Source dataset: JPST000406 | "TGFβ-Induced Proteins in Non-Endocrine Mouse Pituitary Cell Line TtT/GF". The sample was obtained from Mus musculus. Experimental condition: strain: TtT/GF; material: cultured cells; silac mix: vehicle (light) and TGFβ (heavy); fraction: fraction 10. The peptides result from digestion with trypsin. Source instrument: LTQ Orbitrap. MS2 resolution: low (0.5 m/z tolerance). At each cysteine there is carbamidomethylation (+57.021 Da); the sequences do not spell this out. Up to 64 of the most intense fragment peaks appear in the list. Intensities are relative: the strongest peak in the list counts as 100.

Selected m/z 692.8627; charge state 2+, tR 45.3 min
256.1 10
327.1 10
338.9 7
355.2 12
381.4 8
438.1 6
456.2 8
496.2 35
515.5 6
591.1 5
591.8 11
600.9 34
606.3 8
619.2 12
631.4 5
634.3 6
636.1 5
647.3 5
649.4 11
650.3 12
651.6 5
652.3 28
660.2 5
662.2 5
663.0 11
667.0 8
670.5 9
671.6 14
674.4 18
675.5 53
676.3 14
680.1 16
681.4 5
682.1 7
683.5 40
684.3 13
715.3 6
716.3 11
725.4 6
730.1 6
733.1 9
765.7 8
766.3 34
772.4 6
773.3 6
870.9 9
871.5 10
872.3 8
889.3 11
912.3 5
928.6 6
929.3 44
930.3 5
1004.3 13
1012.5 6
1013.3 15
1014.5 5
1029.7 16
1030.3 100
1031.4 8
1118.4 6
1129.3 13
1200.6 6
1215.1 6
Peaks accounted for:
496.2  y4
652.3  y6 +GV
766.3  y7 +N
929.3  y8 +Y
1030.3  y9 +T
1129.3  y10 +V
1200.6  y11 +A
600.9  y11 2+
636.1  y12 2+ +A
256.1  b3 +LAA
355.2  b4 +V
456.2  b5 +T
619.2  b6 +Y
733.1  b7 +N
889.3  b9 +GV
1004.3  b10 +D
1118.4  b11 +N
634.3  y6-H2O
912.3  y8-NH3
1012.5  y9-H2O
1013.3  y9-NH3
438.1  b5-H2O
715.3  b7-H2O
716.3  b7-NH3
772.4  b8-H2O
773.3  b8-NH3
872.3  b9-NH3
327.1  a4
683.5  p-H2O 2+
930.3  y8 isotope
1031.4  y9 isotope
Likeliest peptide: LAAVTYNGVDNNK(+6) (prob. 99%)
Elemental formula: C53[13C]6H95N17O21; Calculated mass: 1383.7090 Da; Precursor error: +1.4 ppm; Backbone bonds with an ion: 10 of 12; Source protein: Septin-7 (Septin7, O55131); Neutral mass: 1383.711 Da; Residues whose order the peaks leave open: G8-V9, N12-K13